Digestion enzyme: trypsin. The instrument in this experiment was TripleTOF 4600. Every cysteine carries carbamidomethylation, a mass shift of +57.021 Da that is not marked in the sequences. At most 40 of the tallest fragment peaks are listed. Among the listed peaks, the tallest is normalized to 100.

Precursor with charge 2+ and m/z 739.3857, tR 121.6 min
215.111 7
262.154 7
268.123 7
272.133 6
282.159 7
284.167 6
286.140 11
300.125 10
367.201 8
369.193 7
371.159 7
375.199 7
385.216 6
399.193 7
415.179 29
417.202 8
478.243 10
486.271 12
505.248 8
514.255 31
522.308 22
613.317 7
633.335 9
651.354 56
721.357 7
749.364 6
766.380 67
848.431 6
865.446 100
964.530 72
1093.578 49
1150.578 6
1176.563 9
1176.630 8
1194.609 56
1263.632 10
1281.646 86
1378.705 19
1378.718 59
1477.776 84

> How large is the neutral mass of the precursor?
(m/z − 1.00728) × 2 = 1476.757 Da.

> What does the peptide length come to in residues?
13 residues in total.

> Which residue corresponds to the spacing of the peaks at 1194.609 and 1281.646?
Subtraction gives 87.037, which matches the residue mass of serine (S) (87.032).

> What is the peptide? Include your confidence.
VPSTEVVDEFLSR
Match probability: 99%

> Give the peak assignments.
865.446 (y7), 1281.646 (y11), 1477.776 (precursor), 766.380 (y6), 651.354 (y5), 1194.609 (y10), 514.255 (b5), 522.308 (y4), 1378.705 (y12), 286.140 (internal PST), 1263.632 (y11-18), 633.335 (y5-18), 417.202 (internal STEV), 367.201 (b4-18), 262.154 (y2), 848.431 (y7-17), 385.216 (b4), 284.167 (b3)